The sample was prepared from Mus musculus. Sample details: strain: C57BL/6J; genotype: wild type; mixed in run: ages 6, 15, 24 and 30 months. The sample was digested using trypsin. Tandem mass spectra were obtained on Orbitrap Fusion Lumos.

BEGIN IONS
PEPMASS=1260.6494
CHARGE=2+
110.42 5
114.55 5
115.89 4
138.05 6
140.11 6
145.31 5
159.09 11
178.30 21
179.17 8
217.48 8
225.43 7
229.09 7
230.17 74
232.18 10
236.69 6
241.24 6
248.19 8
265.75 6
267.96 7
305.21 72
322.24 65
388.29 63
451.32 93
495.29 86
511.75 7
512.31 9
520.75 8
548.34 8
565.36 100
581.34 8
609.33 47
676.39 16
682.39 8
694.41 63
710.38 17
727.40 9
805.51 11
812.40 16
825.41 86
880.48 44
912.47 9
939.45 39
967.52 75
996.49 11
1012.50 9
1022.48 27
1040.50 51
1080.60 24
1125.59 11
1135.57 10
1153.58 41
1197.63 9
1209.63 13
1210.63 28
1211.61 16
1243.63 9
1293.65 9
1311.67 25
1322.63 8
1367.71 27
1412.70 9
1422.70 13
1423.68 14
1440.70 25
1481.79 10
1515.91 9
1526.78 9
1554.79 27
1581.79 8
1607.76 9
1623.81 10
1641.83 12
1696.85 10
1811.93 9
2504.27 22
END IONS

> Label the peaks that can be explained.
{"159.09": "immonium W", "305.21": "intact tag", "451.32": "y(1)", "495.29": "b(1)", "548.34": "y(2)-NH3", "565.36": "y(2)", "581.34": "a(2)", "609.33": "b(2)", "676.39": "y(3)-H2O", "694.41": "y(3)", "710.38": "b(3)", "825.41": "b(4)", "880.48": "y(4)", "939.45": "b(5)", "967.52": "y(5)", "1012.50": "a(6)", "1022.48": "b(6)-H2O", "1040.50": "b(6)", "1080.60": "y(6)", "1125.59": "a(7)", "1135.57": "b(7)-H2O", "1153.58": "b(7)", "1367.71": "y(9)", "1412.70": "a(10)", "1440.70": "b(10)"}

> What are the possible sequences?
[TMTpro]-W[Trp->Kynurenin]NTDNTLGTEISWENK[TMTpro] (fairly high)

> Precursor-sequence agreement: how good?
Error in ppm: +2.1 (calculated m/z 1260.6467).

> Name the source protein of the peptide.
Non-selective voltage-gated ion channel VDAC3 (Vdac3, Q60931), residues 75 to 90.

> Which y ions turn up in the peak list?
y1, y2, y3, y4, y5, y6 and y9.

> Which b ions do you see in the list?
b1, b2, b3, b4, b5, b6, b7 and b10.